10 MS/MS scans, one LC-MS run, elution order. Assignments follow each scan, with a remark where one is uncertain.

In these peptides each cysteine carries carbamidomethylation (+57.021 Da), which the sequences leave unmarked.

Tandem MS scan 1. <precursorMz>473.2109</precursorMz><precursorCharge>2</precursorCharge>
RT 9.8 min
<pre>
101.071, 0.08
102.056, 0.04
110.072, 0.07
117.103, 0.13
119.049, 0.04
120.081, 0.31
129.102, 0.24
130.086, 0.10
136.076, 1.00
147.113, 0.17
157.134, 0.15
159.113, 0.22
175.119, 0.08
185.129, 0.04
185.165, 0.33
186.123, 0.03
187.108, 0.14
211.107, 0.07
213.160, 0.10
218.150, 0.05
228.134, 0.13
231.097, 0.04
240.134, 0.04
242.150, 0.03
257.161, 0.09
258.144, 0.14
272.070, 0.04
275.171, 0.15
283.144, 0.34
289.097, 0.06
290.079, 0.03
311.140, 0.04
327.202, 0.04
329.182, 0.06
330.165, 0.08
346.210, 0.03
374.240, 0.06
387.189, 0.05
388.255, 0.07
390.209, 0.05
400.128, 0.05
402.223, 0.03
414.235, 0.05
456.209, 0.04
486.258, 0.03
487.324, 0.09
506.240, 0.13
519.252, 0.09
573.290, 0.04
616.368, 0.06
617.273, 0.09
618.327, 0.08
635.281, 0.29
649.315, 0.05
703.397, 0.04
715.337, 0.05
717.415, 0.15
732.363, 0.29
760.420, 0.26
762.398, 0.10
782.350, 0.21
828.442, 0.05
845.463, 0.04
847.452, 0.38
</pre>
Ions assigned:
immonium Q: 101.071
immonium E: 102.056
immonium F: 120.081
y1-H2O: 129.102
y1-NH3: 130.086
immonium Y: 136.076
y1: 147.113
y2: 218.150
a2: 283.144
b2: 311.140
y3-NH3: 329.182
y3: 346.210
y4: 506.240
y5-H2O: 617.273
y5: 635.281
y6: 782.350
Peptide candidates:
- YFECQAK: secure, 99%
Molecular formula: C42H60N10O13S
Intensity explained: 41%
Protein: Tubulin-folding cofactor B (TBCB, Q99426)
Species: Homo sapiens
Looks chimeric with: VSGSELVQK [z=2] - b2 187.108, y2 275.171, y3 374.240, y4 487.324, b6 573.290, y5 616.368, y6 703.397, y7 760.420, y8 847.452

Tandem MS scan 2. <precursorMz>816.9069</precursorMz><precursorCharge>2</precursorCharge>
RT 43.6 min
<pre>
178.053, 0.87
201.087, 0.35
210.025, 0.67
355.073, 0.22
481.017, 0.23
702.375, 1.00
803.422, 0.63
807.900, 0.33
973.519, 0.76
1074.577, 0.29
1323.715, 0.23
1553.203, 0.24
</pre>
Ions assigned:
AE internal: 201.087
y6: 702.375
y7: 803.422
parent-H2O 2+: 807.900
y9: 973.519
y10: 1074.577
Peptide candidates:
- QTAEETGLTPLETSR: probable, 90%
Molecular formula: C67H113N19O28
Intensity explained: 58%
Protein: Cell division cycle protein 16 homolog (CDC16, Q13042)
Species: Homo sapiens

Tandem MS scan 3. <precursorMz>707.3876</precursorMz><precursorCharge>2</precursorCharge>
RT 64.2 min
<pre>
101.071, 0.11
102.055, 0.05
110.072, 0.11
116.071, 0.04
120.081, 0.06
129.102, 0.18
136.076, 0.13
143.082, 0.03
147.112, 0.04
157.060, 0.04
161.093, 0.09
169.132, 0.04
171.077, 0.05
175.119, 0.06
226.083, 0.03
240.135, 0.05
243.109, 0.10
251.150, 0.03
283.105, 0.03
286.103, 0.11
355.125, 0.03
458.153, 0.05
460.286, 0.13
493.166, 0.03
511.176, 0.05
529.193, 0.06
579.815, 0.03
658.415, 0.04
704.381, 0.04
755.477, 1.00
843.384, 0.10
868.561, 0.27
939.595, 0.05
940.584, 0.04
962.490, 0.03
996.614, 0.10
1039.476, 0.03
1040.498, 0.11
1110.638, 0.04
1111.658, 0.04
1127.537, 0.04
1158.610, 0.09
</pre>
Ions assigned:
immonium E: 102.055
b2-H2O: 157.060
y1: 175.119
NGA internal: 243.109
b3-H2O: 286.103
b5-NH3: 458.153
y4: 460.286
b6-NH3: 529.193
y6: 658.415
y7: 755.477
y8: 868.561
y9: 939.595
y10: 996.614
Peptide candidates:
- SSENGALPVVSVVR: secure, 99%
Molecular formula: C60H104N18O21
Intensity explained: 54%
Protein: Exosome complex component CSL4 (EXOSC1, Q9Y3B2)
Species: Homo sapiens

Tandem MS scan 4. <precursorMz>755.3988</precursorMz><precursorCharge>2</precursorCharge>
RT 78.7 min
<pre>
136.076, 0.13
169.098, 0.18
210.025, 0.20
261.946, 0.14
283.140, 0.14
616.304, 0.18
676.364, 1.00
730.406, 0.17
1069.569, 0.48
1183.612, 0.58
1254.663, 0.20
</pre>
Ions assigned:
PA internal: 169.098
PAGG internal: 283.140
y13 2+: 676.364
y6: 730.406
y9: 1069.569
y11: 1183.612
y12: 1254.663
Peptide candidates:
- ASPAGGPLEDVVIER: probable, 90%
Molecular formula: C65H108N18O23
Intensity explained: 81%
Protein: Peptidyl-prolyl cis-trans isomerase FKBP10 (FKBP10, Q96AY3)
Species: Homo sapiens

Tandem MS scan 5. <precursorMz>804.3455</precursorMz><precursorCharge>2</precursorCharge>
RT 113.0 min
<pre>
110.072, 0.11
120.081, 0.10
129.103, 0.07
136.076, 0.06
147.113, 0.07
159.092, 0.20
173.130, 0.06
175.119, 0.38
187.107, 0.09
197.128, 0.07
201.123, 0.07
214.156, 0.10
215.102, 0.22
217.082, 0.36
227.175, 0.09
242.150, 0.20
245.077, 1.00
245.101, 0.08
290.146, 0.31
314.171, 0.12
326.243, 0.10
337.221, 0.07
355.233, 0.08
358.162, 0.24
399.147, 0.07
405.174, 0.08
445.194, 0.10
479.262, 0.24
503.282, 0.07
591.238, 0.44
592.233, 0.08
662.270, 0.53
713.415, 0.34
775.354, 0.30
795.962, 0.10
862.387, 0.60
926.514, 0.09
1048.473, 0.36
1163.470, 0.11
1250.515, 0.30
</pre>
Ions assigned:
immonium W: 159.092
LS-CO internal: 173.130
y1: 175.119
LS internal: 201.123
a2: 217.082
LAG internal: 242.150
b2: 245.077
y2: 290.146
b3: 358.162
y3: 405.174
b4: 445.194
y5: 591.238
y6: 662.270
y7: 775.354
y8: 862.387
y9: 1048.473
Peptide candidates:
- DELSDWSLAGEDDR: secure, 99%
Molecular formula: C66H98N18O29
Intensity explained: 65%
Protein: RNA-binding protein FXR1 (FXR1, P51114)
Species: Homo sapiens

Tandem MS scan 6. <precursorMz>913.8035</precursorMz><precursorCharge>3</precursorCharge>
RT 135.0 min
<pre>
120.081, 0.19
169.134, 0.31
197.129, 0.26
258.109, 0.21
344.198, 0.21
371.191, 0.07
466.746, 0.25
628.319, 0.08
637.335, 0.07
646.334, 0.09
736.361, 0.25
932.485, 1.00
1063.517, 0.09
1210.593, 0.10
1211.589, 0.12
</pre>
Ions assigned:
immonium F: 120.081
PV-CO internal: 169.134
PV internal: 197.129
b3: 258.109
PVF internal: 344.198
b4: 371.191
y9 2+: 466.746
y12-H2O 2+: 646.334
y7: 736.361
y9: 932.485
y10: 1063.517
y11: 1210.593
y11 isotope: 1211.589
Peptide candidates:
- AGELWLPHGTVATPVFMPVGTQATMK: uncertain, 60%

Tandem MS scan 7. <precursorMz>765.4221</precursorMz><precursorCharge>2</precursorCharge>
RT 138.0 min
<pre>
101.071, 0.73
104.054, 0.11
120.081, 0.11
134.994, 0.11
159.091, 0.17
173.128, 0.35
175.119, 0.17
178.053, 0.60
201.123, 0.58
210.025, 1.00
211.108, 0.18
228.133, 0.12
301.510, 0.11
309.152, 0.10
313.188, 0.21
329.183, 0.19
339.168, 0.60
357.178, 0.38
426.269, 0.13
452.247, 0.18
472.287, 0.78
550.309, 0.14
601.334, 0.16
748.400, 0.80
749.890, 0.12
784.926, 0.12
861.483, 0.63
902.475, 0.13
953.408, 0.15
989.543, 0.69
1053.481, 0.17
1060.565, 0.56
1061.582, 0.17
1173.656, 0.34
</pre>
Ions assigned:
immonium Q: 101.071
immonium F: 120.081
y1: 175.119
a2: 201.123
b2-H2O: 211.108
VQ internal: 228.133
QLA internal: 313.188
a3: 329.183
b3-H2O: 339.168
b3: 357.178
LAQI internal: 426.269
b4-H2O: 452.247
y4: 472.287
y5: 601.334
y6: 748.400
y7: 861.483
y8: 989.543
y10: 1173.656
Peptide candidates:
- EVQLAQIFEPLSR: secure, 99%
Molecular formula: C69H112N18O21
Intensity explained: 63%
Protein: Sister chromatid cohesion protein PDS5 homolog A (PDS5A, Q29RF7)
Species: Homo sapiens

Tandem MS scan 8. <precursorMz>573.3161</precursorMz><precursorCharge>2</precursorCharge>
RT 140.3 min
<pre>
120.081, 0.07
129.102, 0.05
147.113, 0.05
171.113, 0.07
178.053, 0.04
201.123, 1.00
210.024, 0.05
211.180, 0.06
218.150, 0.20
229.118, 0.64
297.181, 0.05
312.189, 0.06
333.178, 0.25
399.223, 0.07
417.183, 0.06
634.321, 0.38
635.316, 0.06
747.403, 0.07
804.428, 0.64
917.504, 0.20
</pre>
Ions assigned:
y1-H2O: 129.102
y1: 147.113
a2: 201.123
b2: 229.118
y8: 804.428
y9: 917.504
Peptide candidates:
- LDLASLMSAPK: favoured, 80%
- EVLDVAAGMIK: outside chance, 5%

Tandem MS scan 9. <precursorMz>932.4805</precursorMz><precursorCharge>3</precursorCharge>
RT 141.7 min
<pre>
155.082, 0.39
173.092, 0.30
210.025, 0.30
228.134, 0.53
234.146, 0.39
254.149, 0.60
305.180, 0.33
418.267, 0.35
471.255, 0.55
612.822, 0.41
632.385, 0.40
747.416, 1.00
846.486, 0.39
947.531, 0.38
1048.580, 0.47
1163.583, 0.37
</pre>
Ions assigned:
b2-H2O: 155.082
b2: 173.092
VQ internal: 228.134
y2: 234.146
b3-H2O: 254.149
y3: 305.180
y4: 418.267
b5: 471.255
y6: 632.385
y7: 747.416
y8: 846.486
y9: 947.531
y10: 1048.580
Peptide candidates:
- ATVQAPGPPGLLDGTADDATTVDTLLASK: probable, 90%
Molecular formula: C120H199N31O45
Intensity explained: 85%
Protein: Integrator complex assembly factor BRAT1 (BRAT1, Q6PJG6)
Species: Homo sapiens

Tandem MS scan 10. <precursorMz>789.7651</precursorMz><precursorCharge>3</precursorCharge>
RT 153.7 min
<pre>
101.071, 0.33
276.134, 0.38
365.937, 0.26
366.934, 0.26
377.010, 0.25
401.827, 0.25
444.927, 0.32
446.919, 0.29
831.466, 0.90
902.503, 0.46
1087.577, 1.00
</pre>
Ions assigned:
immonium Q: 101.071
y7: 831.466
y8: 902.503
y11: 1087.577
Peptide candidates:
- NAQMAQSPILLLGGAASTLLQNR: uncertain, 60%

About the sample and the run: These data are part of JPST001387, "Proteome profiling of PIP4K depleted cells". Organism(s): Homo sapiens. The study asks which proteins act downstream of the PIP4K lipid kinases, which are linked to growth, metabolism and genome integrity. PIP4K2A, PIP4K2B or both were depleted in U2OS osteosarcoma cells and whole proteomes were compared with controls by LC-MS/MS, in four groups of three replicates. Conditions of this sample: strain: U2OS; material: cells. Proteins were subjected to digestion with trypsin. Spectra from Q Exactive.